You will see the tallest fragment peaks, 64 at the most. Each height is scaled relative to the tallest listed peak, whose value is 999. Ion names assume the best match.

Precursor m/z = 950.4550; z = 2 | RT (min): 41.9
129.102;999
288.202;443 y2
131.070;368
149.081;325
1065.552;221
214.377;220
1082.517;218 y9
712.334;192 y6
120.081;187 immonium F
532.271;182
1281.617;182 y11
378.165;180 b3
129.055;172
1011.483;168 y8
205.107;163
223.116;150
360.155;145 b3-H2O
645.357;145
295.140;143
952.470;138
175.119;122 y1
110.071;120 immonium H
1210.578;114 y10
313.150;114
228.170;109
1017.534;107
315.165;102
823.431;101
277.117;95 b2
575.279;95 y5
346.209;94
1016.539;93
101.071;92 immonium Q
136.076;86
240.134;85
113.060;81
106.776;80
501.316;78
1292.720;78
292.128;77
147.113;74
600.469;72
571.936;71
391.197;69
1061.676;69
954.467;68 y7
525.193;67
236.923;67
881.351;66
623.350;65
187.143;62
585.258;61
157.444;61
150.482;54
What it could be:
1. FETLQAQAGK[+114.0317]HGDDLR (confidence 90%)
Modifications: glutarylation on K10; Molecular formula: C81H126N24O29; Calculated mass: 1898.9123 Da; Protein match: Keratin, type II cytoskeletal 7 (Krt7, Q9DCV7); Location: 281-296; Measured neutral mass: 1898.895 Da

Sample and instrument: Sample organism: Mus musculus. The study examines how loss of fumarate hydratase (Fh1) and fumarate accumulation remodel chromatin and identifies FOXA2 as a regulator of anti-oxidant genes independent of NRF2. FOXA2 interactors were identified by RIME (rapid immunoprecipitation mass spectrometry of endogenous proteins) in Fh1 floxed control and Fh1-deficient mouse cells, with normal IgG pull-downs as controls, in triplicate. Conditions of this sample: strain: Fh1fl/fl cell line; material: cells; genotype: wild type (Fh1 floxed); time: 48 hours culture; extract: RIME immunoprecipitation, on-bead tryptic digest. The proteins were cleaved with trypsin. The peptide ions were fragmented by HCD; the mass spectrometer was Q Exactive HF.